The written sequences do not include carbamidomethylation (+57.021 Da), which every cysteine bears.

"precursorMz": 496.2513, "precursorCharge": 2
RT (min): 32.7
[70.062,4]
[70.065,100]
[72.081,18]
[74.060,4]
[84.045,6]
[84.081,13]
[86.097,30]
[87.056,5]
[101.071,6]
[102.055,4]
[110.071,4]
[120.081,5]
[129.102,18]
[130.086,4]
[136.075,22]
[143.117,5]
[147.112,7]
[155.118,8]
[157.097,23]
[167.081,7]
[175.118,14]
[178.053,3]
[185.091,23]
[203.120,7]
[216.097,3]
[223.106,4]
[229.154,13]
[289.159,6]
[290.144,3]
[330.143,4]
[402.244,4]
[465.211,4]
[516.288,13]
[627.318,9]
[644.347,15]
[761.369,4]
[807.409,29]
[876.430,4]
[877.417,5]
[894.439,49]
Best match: PSYQNINR - very high
Modifications: none | Formula: C42H66N14O14 | Matched intensity: 73% | Bond coverage: 7 of 7 | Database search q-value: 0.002 | Residues whose order the peaks leave open: none
Annotated peaks: [(175.118, "y1 +R"), (289.159, "y2 +N"), (402.244, "y3 +I"), (516.288, "y4 +N"), (644.347, "y5 +Q"), (807.409, "y6 +Y"), (894.439, "y7 +S"), (185.091, "b2 +PS"), (627.318, "y5-NH3"), (876.430, "y7-H2O"), (877.417, "y7-NH3"), (167.081, "b2-H2O"), (330.143, "b3-H2O"), (157.097, "a2"), (70.065, "imm. P"), (84.045, "imm. Q-NH3"), (86.097, "imm. L/I"), (87.056, "imm. N"), (101.071, "imm. Q"), (136.075, "imm. Y")]

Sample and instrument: Experimental condition: organism: bacterioplankton community (unclassified bacteria); material: seawater, 0.2-3 µm filter fraction (free-living bacteria); setting: coastal North Sea, 1 m depth, spring phytoplankton bloom; time: sampling day 7; time of day: 9 pm (late); fraction: gel slice 19. The proteins underwent trypsin digestion. Which instrument and fragmentation? Q Exactive and HCD.